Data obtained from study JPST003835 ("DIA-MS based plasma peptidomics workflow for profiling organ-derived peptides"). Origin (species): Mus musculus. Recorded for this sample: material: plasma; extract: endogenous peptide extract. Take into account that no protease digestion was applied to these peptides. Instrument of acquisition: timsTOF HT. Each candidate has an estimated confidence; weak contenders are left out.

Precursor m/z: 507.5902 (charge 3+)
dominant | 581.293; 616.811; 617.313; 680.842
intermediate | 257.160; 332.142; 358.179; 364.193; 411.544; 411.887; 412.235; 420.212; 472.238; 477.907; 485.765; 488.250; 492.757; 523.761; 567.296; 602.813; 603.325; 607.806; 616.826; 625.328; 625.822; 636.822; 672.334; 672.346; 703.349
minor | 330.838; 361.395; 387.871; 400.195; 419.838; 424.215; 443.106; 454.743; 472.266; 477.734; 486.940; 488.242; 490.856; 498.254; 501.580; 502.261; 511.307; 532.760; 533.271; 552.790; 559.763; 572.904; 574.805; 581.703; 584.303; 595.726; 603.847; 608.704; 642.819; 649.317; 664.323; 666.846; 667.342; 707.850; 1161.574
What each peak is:
b3 +GHH: 332.14
b5 +LG: 502.26
b11: 1161.57
b11^2: 581.29
b12^2 +A: 616.81
b13^2 +Q: 680.84
b9-H2O^2: 488.24
b12-H2O^2: 607.81
b13-NH3^2: 672.33
b14-NH3^2: 707.85
parent-H2O^3: 501.58
b12^2 13C: 617.31
Likeliest peptide: GHHLGKDFTPAAQAA [strong]
Modified residues: none | Molecular formula: C67H101N21O20 | Precursor error: -2.9 ppm | Explained intensity: 37% | Backbone bonds with an ion: 5 of 14 | Order not shown by the fragments: G1-H3, L4-G5, K6-A11